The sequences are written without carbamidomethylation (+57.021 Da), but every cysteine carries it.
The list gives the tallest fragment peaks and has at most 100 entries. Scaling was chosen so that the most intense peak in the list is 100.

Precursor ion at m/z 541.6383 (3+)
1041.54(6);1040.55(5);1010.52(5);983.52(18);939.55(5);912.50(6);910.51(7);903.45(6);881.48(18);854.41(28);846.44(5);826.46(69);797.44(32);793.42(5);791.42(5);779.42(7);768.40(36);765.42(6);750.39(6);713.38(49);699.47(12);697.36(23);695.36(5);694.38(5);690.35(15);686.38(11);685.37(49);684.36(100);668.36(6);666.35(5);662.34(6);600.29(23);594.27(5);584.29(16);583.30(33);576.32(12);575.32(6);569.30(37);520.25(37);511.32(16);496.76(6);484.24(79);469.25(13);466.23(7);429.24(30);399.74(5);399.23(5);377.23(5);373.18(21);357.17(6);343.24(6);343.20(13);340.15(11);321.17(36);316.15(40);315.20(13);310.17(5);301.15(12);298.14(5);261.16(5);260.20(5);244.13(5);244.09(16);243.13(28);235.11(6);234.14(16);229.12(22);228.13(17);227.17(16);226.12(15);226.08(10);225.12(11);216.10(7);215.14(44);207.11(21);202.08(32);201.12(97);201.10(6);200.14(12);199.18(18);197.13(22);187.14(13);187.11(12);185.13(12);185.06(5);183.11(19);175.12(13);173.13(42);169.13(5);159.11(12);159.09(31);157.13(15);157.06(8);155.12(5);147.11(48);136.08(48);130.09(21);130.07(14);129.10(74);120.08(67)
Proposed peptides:
1) AGVDKELLITVYSSK - 99%
PTMs: none
Molecular formula: C73H123N17O24
Mass error: +0.2 ppm
Matched intensity: 37%
Protein match: PDZ GRASP-type domain-containing protein (100123491, A0A7M7H7N1)
Species: Nasonia vitripennis
Order not shown by the fragments: A1-V3, D4-E6
Ion assignments:
147.11  y1
234.14  y2
321.17  y3
484.24  y4
583.30  y5
684.36  y6
797.44  y7
399.23  y7++
910.51  y8
228.13  b3
600.29  b6
713.38  b7
826.46  b8
939.55  b9
129.10  y1-H2O
130.09  y1-NH3
466.23  y4-H2O
666.35  y6-H2O
779.42  y7-H2O
686.38  b13-H2O++
200.14  a3
343.20  VDK internal
136.08  imm Y

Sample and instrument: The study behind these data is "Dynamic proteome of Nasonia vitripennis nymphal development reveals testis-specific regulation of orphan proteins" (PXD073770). Source organism: Nasonia vitripennis. Enzyme: trypsin. The measurements were made on Q Exactive HF.